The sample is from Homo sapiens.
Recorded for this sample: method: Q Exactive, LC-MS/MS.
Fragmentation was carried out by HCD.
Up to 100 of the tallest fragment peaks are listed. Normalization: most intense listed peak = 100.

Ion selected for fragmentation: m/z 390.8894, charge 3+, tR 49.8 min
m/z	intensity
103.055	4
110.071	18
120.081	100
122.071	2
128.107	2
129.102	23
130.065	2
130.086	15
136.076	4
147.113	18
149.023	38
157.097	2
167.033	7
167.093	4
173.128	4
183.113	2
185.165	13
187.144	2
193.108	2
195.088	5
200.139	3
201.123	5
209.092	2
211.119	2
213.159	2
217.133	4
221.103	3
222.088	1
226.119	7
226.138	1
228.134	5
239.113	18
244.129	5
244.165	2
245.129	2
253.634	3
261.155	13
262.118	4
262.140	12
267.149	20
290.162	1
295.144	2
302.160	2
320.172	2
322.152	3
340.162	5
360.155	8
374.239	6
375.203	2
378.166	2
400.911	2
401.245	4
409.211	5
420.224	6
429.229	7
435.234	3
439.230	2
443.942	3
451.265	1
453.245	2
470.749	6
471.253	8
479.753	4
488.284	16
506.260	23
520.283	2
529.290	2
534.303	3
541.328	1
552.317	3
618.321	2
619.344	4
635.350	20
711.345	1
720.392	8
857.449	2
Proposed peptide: LVTHTLPFDK
Chance of being right: 99%
Molecular formula: C55H87N13O15
Theoretical neutral mass: 1169.6445 Da
Intensity explained: 63%
Source protein: All-trans-retinol dehydrogenase [NAD(+)] ADH4 (ADH4, P08319)
Residues: 351-360
Organism: Homo sapiens
Observed mass: 1169.646 Da
Residues the ladder does not order: none
Peak labels: 147.11 [y(1)], 262.14 [y(2)], 409.21 [y(3)], 506.26 [y(4)], 253.63 [y(4)^2+], 619.34 [y(5)], 720.39 [y(6)], 857.45 [y(7)], 429.23 [y(7)^2+], 479.75 [y(8)^2+], 320.17 [y(8)^3+], 529.29 [y(9)^2+], 213.16 [b(2)], 451.27 [b(4)], 226.14 [b(4)^2+], 552.32 [b(5)], 129.10 [y(1)-18], 130.09 [y(1)-17], 244.13 [y(2)-18], 420.22 [y(7)-18^2+], 470.75 [y(8)-18^2+], 520.28 [y(9)-18^2+], 217.13 [b(4)-18^2+], 534.30 [b(5)-18], 185.17 [a(2)], 173.13 [VT-28 internal], 183.11 [VT-18 internal], 201.12 [VT internal], 211.12 [TH-28 internal], 221.10 [TH-18 internal], 239.11 [TH internal], 245.13 [PF internal], 322.15 [THT-18 internal], 340.16 [THT internal], 360.16 [PFD internal], 439.23 [VTHT internal], 453.25 [THTL internal], 110.07 [immonium H], 120.08 [immonium F]